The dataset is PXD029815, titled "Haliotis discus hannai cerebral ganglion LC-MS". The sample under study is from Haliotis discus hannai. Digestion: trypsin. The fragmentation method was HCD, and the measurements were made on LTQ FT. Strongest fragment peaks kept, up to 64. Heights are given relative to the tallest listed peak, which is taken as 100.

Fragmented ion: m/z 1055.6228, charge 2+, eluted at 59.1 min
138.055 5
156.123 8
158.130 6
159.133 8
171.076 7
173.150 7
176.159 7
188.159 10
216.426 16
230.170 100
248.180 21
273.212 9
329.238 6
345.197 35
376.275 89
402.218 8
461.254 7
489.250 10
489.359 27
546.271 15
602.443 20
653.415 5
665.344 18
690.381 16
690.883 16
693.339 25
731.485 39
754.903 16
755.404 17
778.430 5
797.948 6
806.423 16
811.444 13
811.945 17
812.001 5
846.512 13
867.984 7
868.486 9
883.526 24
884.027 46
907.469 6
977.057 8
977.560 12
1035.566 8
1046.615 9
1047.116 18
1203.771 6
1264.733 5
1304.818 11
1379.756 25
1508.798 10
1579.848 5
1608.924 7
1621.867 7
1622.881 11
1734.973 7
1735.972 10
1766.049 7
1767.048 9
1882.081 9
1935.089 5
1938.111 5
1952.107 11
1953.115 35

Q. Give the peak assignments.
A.
376.275: y1
489.359: y2
602.443: y3
731.485: y4
846.512: y5
1203.771: y6
1304.818: y7
1766.049: y12
883.526: y12(2+)
345.197: b1
402.218: b2
489.250: b3
546.271: b4
693.339: b5
806.423: b6
907.469: b7
1264.733: b8
1379.756: b9
690.381: b9(2+)
1508.798: b10
754.903: b10(2+)
1621.867: b11
811.444: b11(2+)
1734.973: b12
867.984: b12(2+)
461.254: a3
665.344: a5
778.430: a6
1046.615: prec-18(2+)
1047.116: prec-17(2+)
230.170: intact tag
690.883: b9(2+) iso1
755.404: b10(2+) iso1
811.945: b11(2+) iso1
868.486: b12(2+) iso1
884.027: y12(2+) iso1
1622.881: b11 iso1
1735.972: b12 iso1
1767.048: y12 iso1

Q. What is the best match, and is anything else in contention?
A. [TMT6plex]-DGSGFITK[TMT6plex]DELIK[TMT6plex] [near certain]

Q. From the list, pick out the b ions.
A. b1, b2, b3, b4, b5, b6, b7, b8, b9, b10, b11 and b12.

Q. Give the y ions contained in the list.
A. y1, y2, y3, y4, y5, y6, y7 and y12.